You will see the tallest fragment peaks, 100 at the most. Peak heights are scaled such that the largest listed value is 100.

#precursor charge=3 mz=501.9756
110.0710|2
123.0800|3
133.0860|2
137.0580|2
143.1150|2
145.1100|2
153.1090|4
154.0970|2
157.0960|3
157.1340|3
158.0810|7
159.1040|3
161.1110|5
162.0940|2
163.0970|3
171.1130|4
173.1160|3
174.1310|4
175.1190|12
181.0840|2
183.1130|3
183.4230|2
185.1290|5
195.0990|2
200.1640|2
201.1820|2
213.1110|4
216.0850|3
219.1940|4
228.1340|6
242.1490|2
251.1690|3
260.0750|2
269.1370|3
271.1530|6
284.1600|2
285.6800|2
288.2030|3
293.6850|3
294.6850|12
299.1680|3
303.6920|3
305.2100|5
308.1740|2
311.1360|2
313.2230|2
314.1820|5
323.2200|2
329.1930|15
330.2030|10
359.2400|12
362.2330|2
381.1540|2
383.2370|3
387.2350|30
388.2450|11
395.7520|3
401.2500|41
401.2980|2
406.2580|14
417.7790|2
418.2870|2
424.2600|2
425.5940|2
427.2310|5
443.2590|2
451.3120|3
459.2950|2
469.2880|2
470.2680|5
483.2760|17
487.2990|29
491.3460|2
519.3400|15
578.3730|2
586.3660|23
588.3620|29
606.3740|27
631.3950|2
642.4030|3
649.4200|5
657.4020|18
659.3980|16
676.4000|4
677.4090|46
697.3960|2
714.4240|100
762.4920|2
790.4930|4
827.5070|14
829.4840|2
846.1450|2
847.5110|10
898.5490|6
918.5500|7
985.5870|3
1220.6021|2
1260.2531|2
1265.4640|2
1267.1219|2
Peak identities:
157.1340 internal-AL-CO
171.1130 internal-LG
175.1190 y1+
185.1290 internal-AL
228.1340 internal-VQ
242.1490 internal-ALG
288.2030 y2+
293.6850 y5++
299.1680 internal-AVQ
305.2100 intact tag
359.2400 y3+
406.2580 b1+
469.2880 y4-H2O+
470.2680 y4-NH3+
487.2990 y4+
491.3460 a2+
519.3400 b2+
578.3730 a3+
586.3660 y5+
588.3620 b3-H2O+
606.3740 b3+
649.4200 a4+
657.4020 y6+
659.3980 b4-H2O+
677.4090 b4+
697.3960 y7-NH3+
714.4240 y7+
790.4930 b5+
827.5070 y8+
847.5110 b6+
898.5490 y9+
918.5500 b7+
985.5870 y10+
Putative peptide: (itraq8)-TLSALGAVQALR
Confidence: almost certain
Modified residues: an iTRAQ 8-plex tag on the N-terminus
Elemental formula: C59[13C]7H118N19[15N]O19
Calculated monoisotopic mass: 1502.9087 Da
Mass error: -2.5 ppm
Intensity explained: 60%
Backbone bonds with an ion: 11 of 11
From protein: Uncharacterized protein (PTTT1_LOCUS42083, A0A8J9SCA4)

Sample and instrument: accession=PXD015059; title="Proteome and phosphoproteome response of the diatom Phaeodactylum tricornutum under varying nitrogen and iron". The sample was prepared from Phaeodactylum tricornutum. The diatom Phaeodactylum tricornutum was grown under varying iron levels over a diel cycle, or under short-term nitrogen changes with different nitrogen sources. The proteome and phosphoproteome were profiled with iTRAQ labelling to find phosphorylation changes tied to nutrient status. Experimental condition: material: cells. Proteins were digested with trypsin. The mass spectrometer was LTQ Orbitrap Velos.